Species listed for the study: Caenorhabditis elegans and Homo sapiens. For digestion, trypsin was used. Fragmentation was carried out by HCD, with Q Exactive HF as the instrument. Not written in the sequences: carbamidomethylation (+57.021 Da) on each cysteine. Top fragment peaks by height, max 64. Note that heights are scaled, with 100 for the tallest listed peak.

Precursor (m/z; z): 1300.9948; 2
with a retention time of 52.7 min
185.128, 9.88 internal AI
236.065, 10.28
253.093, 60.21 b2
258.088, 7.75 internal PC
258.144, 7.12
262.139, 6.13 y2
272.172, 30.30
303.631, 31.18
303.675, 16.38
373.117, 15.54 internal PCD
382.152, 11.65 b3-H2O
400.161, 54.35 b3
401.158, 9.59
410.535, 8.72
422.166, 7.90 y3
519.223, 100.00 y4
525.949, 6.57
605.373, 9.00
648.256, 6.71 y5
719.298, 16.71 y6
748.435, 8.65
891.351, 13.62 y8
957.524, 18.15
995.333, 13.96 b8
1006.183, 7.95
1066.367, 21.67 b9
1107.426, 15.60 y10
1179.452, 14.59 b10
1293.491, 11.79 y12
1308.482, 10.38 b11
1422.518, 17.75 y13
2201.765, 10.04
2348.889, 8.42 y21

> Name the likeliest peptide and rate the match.
DHFYSDDDAIEADSEGDAEPCDK (99%)

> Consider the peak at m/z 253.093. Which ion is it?
mz=253.093; ion=b2; description=the first 2 residues (DH), charge 1+

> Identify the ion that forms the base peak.
m/z 519.223 = y4; the last 4 residues (PCDK), charge 1+.

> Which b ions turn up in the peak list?
b2, b3, b8, b9, b10 and b11.

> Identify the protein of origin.
RRP15-like protein (RRP15, Q9Y3B9, Homo sapiens), residues 54 to 76.